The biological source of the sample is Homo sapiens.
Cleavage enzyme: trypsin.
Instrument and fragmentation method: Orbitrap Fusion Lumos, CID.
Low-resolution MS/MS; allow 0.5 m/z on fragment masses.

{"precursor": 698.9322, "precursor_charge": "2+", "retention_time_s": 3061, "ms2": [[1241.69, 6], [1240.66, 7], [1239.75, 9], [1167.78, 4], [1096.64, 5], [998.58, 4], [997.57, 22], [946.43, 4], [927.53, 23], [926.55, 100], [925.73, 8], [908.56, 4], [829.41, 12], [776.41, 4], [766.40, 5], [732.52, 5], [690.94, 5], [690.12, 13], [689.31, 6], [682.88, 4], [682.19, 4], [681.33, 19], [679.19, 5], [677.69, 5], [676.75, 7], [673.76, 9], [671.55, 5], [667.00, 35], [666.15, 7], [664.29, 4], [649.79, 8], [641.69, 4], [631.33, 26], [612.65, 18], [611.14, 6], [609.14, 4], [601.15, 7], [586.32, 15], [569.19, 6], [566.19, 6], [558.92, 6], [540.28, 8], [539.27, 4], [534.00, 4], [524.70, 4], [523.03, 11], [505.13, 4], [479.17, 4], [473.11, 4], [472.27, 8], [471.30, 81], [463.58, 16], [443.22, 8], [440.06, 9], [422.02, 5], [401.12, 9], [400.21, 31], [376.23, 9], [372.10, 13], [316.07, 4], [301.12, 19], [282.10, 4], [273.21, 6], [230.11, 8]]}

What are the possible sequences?
- [TMT6plex]-AVAPPTPASK[TMT6plex], probability 99%

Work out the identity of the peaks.
376.23 → y1
631.33 → y4
732.52 → y5
829.41 → y6
926.55 → y7
997.57 → y8
1096.64 → y9
301.12 → b1
400.21 → b2
471.30 → b3
766.40 → b6
908.56 → y7-H2O
273.21 → a1
372.10 → a2
443.22 → a3
540.28 → a4
690.12 → p-H2O++
401.12 → b2 iso1
472.27 → b3 iso1
927.53 → y7 iso1
998.58 → y8 iso1

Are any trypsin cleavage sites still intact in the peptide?
The peptide contains none.